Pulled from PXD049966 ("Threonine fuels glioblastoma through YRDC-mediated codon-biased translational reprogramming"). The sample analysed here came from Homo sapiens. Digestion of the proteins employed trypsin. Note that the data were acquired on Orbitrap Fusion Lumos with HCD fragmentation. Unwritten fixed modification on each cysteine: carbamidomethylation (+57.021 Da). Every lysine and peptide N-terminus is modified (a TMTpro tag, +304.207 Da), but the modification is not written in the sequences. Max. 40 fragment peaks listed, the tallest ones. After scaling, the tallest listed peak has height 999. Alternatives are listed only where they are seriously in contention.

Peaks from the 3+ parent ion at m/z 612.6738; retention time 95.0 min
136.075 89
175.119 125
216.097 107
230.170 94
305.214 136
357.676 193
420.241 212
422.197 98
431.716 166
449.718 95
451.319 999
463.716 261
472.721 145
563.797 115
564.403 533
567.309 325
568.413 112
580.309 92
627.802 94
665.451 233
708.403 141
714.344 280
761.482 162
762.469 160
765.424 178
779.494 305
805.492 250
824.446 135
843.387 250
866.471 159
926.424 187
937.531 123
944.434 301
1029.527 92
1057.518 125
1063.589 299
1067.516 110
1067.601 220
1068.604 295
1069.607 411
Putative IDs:
1. DFM[+15.9949]ETLNTLK (prob. 99%)
Theoretical neutral mass: 1834.9996 Da; Share of listed intensity explained: 52%; Residues whose order the peaks leave open: none
Fragment ions:
  216.10 internal NT
  305.21 cleaved tag
  420.24 b1
  451.32 y1
  564.40 y2
  567.31 b2
  665.45 y3
  714.34 b3
  761.48 y4-H2O
  762.47 y4-NH3
  779.49 y4
  843.39 b4
  926.42 b5-H2O
  944.43 b5
  1029.53 a6
  1057.52 b6